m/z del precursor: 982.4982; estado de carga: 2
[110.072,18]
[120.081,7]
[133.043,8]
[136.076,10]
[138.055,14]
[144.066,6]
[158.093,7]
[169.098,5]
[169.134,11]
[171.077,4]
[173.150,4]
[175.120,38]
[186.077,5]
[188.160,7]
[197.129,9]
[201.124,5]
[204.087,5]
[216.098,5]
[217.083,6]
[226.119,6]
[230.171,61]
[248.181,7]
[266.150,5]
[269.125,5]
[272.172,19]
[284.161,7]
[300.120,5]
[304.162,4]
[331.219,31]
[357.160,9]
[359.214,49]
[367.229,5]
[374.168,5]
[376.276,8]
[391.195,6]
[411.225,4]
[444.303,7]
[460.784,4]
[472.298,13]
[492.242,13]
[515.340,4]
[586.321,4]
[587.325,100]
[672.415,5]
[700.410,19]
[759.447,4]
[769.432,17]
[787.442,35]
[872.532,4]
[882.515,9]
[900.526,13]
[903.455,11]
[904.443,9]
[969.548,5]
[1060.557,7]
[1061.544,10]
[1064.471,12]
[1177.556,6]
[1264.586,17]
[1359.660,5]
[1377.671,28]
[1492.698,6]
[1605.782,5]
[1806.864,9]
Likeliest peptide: (+229.16)-ELN(+0.98)ISIC(+57.02)PVSQ(+0.98)TSER [very strong]
Mods: a TMT 6/10/11-plex tag on the N-terminus, deamidation on N3, carbamidomethylation on C7 and deamidation on Q11
Formula: C79[13C]4H139N20[15N]O31S
Precursor error: +2.4 ppm
Matched intensity: 75%
Cleavages seen: 11 of 14
Protein match: Lysosomal alpha-mannosidase (Man2b1, O09159)
Observed mass: 1962.982 Da
Residues whose order the peaks leave open: P8-Q11
Assignments: {"587.325": "b3", "230.171": "tag ion", "359.214": "b1", "175.120": "y1", "787.442": "b5", "331.219": "a1", "1377.671": "y12", "700.410": "b4", "769.432": "b5-H2O", "1264.586": "y11", "472.298": "b2", "492.242": "y4", "900.526": "b6", "1064.471": "y9", "169.134": "int(PV-CO)", "904.443": "y8", "357.160": "int(C(+57.02)PV)", "197.129": "int(PV)", "882.515": "b6-H2O", "133.043": "imm(C(cam))", "444.303": "a2", "158.093": "y1-NH3", "1060.557": "b7", "284.161": "int(PVS)", "217.083": "int(SQ(+0.98))", "1492.698": "y13", "391.195": "y3", "1177.556": "y10", "1605.782": "y14", "266.150": "int(PVS-H2O)", "201.124": "int(IS)", "374.168": "y3-NH3", "1359.660": "y12-H2O", "672.415": "a4", "304.162": "y2", "759.447": "a5", "872.532": "a6"}

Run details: The sample originates from Mus musculus. Recorded for this sample: strain: C57BL/6J; material: pancreatic islets.